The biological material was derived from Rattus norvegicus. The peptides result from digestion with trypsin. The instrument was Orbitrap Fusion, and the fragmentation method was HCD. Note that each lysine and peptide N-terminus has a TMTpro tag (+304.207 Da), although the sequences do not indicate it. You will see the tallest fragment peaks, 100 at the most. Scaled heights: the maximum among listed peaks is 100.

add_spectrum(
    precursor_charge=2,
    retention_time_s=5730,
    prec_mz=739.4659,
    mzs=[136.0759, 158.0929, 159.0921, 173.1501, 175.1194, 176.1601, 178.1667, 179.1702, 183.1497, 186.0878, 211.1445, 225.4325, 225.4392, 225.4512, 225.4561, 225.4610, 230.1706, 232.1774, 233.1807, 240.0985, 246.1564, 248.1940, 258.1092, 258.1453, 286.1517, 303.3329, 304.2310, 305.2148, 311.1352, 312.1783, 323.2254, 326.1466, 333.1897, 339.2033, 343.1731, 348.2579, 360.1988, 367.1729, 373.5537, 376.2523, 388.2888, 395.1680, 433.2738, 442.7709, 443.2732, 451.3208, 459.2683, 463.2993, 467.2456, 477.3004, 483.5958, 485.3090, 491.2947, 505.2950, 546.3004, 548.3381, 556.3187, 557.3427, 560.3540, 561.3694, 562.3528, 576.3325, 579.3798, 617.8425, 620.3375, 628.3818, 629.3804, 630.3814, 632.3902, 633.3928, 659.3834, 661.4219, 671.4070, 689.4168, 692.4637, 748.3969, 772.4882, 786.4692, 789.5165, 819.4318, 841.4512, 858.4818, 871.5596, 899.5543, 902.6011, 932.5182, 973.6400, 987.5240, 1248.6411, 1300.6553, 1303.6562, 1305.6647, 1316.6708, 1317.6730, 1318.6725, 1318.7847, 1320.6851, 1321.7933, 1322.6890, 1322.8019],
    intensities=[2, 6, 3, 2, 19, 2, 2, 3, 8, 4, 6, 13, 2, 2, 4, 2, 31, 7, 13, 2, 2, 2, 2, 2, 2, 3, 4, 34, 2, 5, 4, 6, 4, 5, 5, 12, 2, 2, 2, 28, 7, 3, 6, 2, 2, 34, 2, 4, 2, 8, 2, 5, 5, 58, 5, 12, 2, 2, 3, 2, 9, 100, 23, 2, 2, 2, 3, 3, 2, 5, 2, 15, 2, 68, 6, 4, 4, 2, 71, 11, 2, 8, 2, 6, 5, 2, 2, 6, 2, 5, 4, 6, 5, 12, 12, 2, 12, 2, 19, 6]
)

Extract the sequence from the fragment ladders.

Precursor record: m/z 739.4659 | charge 2+ | neutral mass 1476.917 Da.

For the y series, read from the C-terminus and start from water plus a proton (19.018):
y1 451.3208: +432.3030 = K(+304.21)
y2 579.3798: +128.0590 = Q
y3 692.4637: +113.0839 = L/I
y4 789.5165: +97.0528 = P
y5 902.6011: +113.0846 = L/I
y6 973.6400: +71.0389 = A
Delta (MH+ - last y): 504.28 = maybe A + E, or C + P, after taking off the terminal +304.21; order not shown

In the b series, reading runs from the N-terminus and begins at a proton (1.007):
b1 376.2523: +375.2450 = A with the terminal +304.21
b2 505.2950: +129.0427 = E
b3 576.3325: +71.0375 = A
b4 689.4168: +113.0843 = L/I
b5 786.4692: +97.0524 = P
b6 899.5543: +113.0851 = L/I
Taking water and the last b ion from MH+ leaves 560.36 = maybe K(+304.21) + Q; order not shown

Match: AEALPLQK, calculated mass 1476.916 Da. These steps cannot tell L from I.

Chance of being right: 99%
Peak annotations: y1 451.32, y2 579.38, y3 692.46, y4 789.52, y5 902.60, y6 973.64, b1 376.25, b2 505.30, b3 576.33, b4 689.42, b5 786.47, b6 899.55, y2-H2O 561.37, y2-NH3 562.35, y4-NH3 772.49, b4-H2O 671.41, a1 348.26, a2 477.30, a3 548.34, a4 661.42, a6 871.56, LP-CO internal 183.15, LP internal 211.14, PLQ internal 339.20, intact tag 305.21